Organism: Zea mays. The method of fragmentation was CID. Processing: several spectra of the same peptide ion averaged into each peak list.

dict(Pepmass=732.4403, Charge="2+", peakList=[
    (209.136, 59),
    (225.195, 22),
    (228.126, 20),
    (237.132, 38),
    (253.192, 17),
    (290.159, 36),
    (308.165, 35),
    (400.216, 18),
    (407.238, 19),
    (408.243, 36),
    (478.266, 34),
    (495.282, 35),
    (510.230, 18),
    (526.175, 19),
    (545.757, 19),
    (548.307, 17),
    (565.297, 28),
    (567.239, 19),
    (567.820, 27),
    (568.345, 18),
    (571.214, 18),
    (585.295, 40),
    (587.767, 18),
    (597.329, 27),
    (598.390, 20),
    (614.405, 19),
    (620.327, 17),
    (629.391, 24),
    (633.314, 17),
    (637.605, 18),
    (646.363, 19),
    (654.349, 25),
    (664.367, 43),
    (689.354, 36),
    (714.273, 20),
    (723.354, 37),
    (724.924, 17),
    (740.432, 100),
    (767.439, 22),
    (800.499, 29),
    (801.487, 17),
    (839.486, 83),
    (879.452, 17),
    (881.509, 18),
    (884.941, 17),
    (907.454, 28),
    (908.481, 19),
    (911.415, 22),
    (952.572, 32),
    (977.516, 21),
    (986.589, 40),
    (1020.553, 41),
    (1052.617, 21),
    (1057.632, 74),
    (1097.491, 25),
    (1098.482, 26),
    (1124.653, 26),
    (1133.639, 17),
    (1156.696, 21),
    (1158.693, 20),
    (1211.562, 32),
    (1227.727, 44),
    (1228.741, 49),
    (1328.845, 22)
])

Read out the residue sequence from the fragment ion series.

Precursor record: m/z 732.4403 | charge 2+ | neutral mass 1462.866 Da.

Stepping through the y ions from the C-terminus, beginning from water plus a proton (19.018):
y 614.405: +595.387 = a gap, left open
y 800.499: +186.094 = W
y 986.589: +186.090 = a gap, perhaps W, or S + V
y 1057.632: +71.043 = A
y 1156.696: +99.064 = V
y 1227.727: +71.031 = A
Gap between the last y ion and the whole peptide (MH+): 236.15 = a gap, perhaps H + V

b ladder from the N-terminus, baseline proton = 1.007:
b2 237.132: +236.125 = a gap, perhaps H + V
b3 308.165: +71.033 = A
b4 407.238: +99.073 = V
b5 478.266: +71.028 = A
b6 565.297: +87.031 = S
b7 664.367: +99.070 = V
b9 907.454: +243.087 = a gap, perhaps D + Q, or E + N, or G + W
b10 1020.553: +113.099 = L/I
b11 1133.639: +113.086 = L/I
Remaining mass between the last b ion and MH+ - H2O: 312.22 = a gap, left open

Given the precursor mass, the b ion at 907.454 and the y ion at 614.405 break bonds that are 56.98 apart: G

These steps get as far as [236.125]AVASVWGLL[312.22], leaving the gaps open. L stands for leucine or isoleucine, which have the same mass.

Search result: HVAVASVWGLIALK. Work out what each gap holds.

236.125 Da is HV, whose residues add up to 236.127.
312.22 Da is ALK, whose residues add up to 312.216.
The peptide's calculated mass is 1462.866 Da.

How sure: almost certain, 99%
Ions assigned: 209.136 = a2, 237.132 = b2, 290.159 = b3-H2O, 308.165 = b3, 407.238 = b4, 478.266 = b5, 565.297 = b6, 614.405 = y6, 646.363 = b7-H2O, 664.367 = b7, 800.499 = y7, 907.454 = b9, 986.589 = y9, 1020.553 = b10, 1057.632 = y10, 1133.639 = b11, 1156.696 = y11, 1227.727 = y12, 1228.741 = y12 M+1